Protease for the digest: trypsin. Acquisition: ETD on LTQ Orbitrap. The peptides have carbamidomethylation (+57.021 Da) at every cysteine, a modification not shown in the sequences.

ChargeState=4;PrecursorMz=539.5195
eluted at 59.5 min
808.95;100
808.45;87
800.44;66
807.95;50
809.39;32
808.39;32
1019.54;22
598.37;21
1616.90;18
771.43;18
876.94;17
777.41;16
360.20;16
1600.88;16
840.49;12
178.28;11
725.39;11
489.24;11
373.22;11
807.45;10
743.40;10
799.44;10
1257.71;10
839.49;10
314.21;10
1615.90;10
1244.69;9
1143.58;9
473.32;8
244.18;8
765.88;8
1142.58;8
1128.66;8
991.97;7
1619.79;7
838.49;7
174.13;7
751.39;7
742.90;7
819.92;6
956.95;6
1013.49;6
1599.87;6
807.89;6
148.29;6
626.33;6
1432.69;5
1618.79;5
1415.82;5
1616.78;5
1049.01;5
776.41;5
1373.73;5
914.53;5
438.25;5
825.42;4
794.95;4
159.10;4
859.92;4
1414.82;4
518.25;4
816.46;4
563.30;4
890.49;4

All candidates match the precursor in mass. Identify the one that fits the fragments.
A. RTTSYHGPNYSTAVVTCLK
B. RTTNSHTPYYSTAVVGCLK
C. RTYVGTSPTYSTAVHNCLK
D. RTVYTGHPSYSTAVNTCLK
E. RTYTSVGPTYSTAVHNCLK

Option E: RTYTSVGPTYSTAVHNCLK.

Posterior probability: 0.99
Peak annotations:
mz,ion
244.18,z2
518.25,z4
825.42,z7
1013.49,z9
765.88,z14++
809.39,z15++
859.92,z16++
991.97,z18++
174.13,c1
438.25,c3
626.33,c5
725.39,c6
1143.58,c10
751.39,c14++
819.92,c15++
876.94,c16++
956.95,c17++
1432.69,z13+H
1618.79,z15+H
1619.79,z15+H iso1